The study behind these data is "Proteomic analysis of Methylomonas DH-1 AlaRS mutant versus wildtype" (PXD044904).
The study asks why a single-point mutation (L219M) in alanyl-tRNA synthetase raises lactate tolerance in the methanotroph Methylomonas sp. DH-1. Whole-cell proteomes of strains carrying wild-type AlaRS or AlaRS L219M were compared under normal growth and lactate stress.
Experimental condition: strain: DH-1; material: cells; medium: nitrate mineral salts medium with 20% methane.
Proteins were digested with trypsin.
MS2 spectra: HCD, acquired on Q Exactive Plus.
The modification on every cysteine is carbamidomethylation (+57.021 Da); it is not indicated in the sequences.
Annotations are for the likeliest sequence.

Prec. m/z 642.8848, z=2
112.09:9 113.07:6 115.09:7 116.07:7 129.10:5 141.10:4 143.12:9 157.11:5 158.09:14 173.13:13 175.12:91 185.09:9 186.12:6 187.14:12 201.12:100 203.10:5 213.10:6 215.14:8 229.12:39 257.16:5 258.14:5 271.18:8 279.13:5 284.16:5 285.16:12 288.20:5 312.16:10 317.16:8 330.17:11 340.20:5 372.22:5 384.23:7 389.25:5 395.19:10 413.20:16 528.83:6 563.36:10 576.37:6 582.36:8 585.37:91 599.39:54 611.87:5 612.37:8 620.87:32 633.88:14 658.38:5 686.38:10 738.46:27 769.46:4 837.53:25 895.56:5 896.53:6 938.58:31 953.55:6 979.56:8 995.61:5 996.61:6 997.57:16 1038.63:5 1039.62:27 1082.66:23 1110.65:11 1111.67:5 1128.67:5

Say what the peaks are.
175.12 -> y1, 288.20 -> y2, 389.25 -> y3, 599.39 -> y5, 528.83 -> y9^2, 585.37 -> y10^2, 229.12 -> b2, 330.17 -> b3, 686.38 -> b6, 997.57 -> b9, 1110.65 -> b10, 157.11 -> y1-18, 158.09 -> y1-17, 271.18 -> y2-17, 372.22 -> y3-17, 582.36 -> y5-17, 738.46 -> y6-17, 837.53 -> y7-17, 938.58 -> y8-17, 1039.62 -> y9-17, 576.37 -> y10-18^2, 312.16 -> b3-18, 413.20 -> b4-18, 979.56 -> b9-18, 201.12 -> a2, 1082.66 -> a10, 633.88 -> precursor-18^2, 185.09 -> internal TT-18, 187.14 -> internal LT-28, 203.10 -> internal TT, 215.14 -> internal LT, 112.09 -> immonium R-17

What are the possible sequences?
DLTTVRPITIR (prob. 99%)

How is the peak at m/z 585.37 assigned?
m/z 585.37 is assigned as y10^2, that is, the last 10 residues (LTTVRPITIR), charge 2+.

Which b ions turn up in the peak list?
b2, b3, b6, b9 and b10.

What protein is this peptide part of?
Polyribonucleotide nucleotidyltransferase (pnp, A0A291IL37, Methylomonas koyamae), residues 317 to 327.